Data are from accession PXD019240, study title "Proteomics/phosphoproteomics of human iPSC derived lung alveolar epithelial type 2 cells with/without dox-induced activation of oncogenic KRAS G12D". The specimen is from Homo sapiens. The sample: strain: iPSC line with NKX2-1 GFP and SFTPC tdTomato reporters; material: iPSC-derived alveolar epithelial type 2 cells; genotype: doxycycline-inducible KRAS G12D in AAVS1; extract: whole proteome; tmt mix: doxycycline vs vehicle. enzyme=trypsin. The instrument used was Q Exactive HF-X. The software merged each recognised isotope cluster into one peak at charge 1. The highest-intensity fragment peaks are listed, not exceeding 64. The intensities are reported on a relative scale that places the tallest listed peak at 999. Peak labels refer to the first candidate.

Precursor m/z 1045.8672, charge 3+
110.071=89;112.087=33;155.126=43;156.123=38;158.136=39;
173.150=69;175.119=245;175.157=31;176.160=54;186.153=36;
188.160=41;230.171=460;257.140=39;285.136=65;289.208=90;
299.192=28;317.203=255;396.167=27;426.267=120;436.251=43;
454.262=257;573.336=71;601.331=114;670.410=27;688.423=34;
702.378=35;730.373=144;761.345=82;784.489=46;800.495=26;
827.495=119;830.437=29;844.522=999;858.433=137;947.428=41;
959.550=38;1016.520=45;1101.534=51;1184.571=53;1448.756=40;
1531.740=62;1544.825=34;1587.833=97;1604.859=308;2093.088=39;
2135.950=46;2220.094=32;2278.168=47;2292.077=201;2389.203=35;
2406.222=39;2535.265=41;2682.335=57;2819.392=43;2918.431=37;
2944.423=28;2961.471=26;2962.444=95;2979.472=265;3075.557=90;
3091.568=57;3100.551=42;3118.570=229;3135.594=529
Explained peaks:
mz,ion
175.119,y1
844.522,y5
959.550,y6
1604.859,y11
2278.168,y17
2406.222,y18
2535.265,y19
2682.335,y20
2819.392,y21
317.203,b1
454.262,b2
601.331,b3
730.373,b4
858.433,b5
1101.534,b7
1531.740,b11
2292.077,b17
2961.471,b21
827.495,y5-NH3
1587.833,y11-NH3
2389.203,y18-NH3
436.251,b2-H2O
1184.571,b8-H2O
289.208,a1
426.267,a2
573.336,a3
702.378,a4
830.437,a5
3135.594,parent
257.140,internal HF-CO
285.136,internal HF
670.410,internal PNTK(tmt)
110.071,imm(H)
112.087,imm(R-NH3)
230.171,tag ion
Candidate sequences:
1. (tmt)-SHFEQWGTLTDC(cam)VVMRDPNTK(tmt)R (high)
Calculated monoisotopic mass: 3134.5796 Da
Mass error: +0.1 ppm
Explained intensity: 74%
Backbone bonds with an ion: 10 of 21